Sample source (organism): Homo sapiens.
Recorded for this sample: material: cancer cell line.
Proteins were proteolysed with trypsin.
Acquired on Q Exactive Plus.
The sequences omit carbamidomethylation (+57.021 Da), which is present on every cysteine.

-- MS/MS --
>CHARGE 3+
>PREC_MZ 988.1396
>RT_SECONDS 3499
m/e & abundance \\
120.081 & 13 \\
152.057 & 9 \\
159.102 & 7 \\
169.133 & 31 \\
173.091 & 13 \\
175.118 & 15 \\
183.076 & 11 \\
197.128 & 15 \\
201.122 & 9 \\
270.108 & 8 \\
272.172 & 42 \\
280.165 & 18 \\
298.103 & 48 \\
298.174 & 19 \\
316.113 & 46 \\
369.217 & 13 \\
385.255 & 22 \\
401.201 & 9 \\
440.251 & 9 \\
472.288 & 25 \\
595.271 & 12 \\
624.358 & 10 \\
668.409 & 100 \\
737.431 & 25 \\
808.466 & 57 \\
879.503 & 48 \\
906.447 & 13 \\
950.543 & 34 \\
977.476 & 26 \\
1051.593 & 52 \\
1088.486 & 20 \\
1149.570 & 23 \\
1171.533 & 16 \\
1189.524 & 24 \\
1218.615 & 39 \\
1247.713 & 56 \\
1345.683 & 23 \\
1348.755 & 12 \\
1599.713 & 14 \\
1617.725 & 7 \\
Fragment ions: F immonium 120.08, int. PV-CO 169.13, a2 173.09, y1 175.12, b2-H2O 183.08, int. PV 197.13, int. VT 201.12, y2 272.17, int. TPV-H2O 280.17, b3-H2O 298.10, int. TPV 298.17, b3 316.11, y7-H3PO4++ 369.22, y3 385.26, y9-H3PO4++ 440.25, y4 472.29, y13-H3PO4++ 624.36, y6 668.41, y7-H3PO4 737.43, y8-H3PO4 808.47, y9-H3PO4 879.50, y8 906.45, y10-H3PO4 950.54, y9 977.48, y11-H3PO4 1051.59, y11 1149.57, y25-H3PO4++ 1218.62, y13-H3PO4 1247.71, y13 1345.68, y14-H3PO4 1348.76, b16-H2O 1599.71, b16 1617.73
Leading candidate: EADLPMTAASHSSAFTPVTAAAS(+79.97)PVSLPR (0.99)
Formula: C125H201N34O45PS | Error: +0.9 ppm | Matched intensity: 89% | Bond coverage: 10 of 28 | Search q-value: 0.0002 | Species: Homo sapiens | Order not fixed by the main ion series: E1-D3, L4-T16, P17-V18, T19-A20, A22-S23, P24-V25